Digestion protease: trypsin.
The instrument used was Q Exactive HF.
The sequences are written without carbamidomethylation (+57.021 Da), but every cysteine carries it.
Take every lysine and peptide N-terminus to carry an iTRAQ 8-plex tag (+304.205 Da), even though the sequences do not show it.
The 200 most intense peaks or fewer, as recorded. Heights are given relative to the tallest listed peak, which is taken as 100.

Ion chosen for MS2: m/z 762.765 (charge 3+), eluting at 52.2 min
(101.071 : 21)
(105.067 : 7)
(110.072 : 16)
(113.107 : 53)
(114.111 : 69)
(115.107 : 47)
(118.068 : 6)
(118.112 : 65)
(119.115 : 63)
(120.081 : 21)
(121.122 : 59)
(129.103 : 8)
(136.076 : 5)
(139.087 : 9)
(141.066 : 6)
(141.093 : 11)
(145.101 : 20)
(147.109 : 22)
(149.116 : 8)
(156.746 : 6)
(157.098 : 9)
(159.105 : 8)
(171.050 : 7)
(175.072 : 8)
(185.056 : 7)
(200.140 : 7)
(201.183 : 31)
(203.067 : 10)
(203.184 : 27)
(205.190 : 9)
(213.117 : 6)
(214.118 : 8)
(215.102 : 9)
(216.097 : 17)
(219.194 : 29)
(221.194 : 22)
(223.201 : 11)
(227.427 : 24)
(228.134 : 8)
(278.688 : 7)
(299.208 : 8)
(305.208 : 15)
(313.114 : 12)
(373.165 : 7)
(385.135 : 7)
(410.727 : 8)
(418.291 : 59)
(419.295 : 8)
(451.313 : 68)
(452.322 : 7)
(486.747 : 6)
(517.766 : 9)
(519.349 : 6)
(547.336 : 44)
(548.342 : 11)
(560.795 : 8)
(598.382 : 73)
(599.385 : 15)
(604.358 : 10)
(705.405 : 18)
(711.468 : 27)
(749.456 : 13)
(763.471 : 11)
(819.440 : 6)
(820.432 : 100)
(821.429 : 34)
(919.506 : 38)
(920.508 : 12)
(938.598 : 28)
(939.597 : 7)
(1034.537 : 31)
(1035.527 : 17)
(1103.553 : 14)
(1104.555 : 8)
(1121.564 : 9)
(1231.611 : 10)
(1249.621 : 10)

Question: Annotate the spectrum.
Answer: imm. Q 101.07 | tag reporter 113.11 | tag reporter 114.11 | tag reporter 115.11 | tag reporter 118.11 | tag reporter 119.12 | tag reporter 121.12 | internal-VG-CO 129.10 | internal-VG 157.10 | internal-DS-CO 175.07 | internal-DS-H2O 185.06 | internal-QV-CO 200.14 | internal-DS 203.07 | internal-VGG 214.12 | internal-DV 215.10 | internal-SQ 216.10 | internal-QV 228.13 | b1 418.29 | b1 isotope 419.30 | y1 451.31 | a2 519.35 | b2 547.34 | b2 isotope 548.34 | y2 598.38 | y2 isotope 599.39 | b3 604.36 | b4 705.41 | y3 711.47 | b5 820.43 | b5 isotope 821.43 | b6 919.51 | b6 isotope 920.51 | y6 938.60 | y6 isotope 939.60 | b7 1034.54 | b8-H2O 1103.55 | b8-H2O isotope 1104.56 | b8 1121.56 | b9-H2O 1231.61 | b9 1249.62

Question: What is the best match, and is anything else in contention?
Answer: LEGTDVDSQVGGLIFK (0.99)

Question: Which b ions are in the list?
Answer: b1, b2, b3, b4, b5, b6, b7, b8 and b9.